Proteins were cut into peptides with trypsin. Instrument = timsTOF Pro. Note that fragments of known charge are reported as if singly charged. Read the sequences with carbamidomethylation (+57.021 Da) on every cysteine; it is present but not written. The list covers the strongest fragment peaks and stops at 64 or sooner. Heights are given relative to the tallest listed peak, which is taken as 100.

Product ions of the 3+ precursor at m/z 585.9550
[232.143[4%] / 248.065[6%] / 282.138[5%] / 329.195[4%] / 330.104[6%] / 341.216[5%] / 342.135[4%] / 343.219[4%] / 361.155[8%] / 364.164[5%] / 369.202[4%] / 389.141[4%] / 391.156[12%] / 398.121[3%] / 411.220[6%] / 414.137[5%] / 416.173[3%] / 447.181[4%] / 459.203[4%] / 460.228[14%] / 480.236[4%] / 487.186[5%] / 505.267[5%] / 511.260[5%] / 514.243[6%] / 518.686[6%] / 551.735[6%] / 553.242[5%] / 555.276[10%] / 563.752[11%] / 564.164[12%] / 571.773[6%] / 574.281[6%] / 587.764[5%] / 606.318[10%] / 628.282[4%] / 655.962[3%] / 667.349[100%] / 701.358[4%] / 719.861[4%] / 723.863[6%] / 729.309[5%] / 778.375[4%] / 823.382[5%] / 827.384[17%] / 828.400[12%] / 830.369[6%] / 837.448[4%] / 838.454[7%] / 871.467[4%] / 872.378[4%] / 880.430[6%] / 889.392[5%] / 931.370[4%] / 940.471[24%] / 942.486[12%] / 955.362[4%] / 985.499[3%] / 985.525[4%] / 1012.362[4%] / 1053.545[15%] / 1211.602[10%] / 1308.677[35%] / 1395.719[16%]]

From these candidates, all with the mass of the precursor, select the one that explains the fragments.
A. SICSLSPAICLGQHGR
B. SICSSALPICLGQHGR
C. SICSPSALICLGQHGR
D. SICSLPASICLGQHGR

(C)
Count of matched b and y ions: 8 for A, 8 for B, 10 for C and 8 for D.

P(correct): 99%
Explained peaks: y12 (1308.677), y8 (940.471), y7 (827.384), y13 (1395.719), y9 (1053.545), y11^2+ (606.318), b3 (361.155), y14^2+ (778.375), y3 (369.202), int CLGQ (459.203), y2 (232.143), y4-17 (480.236)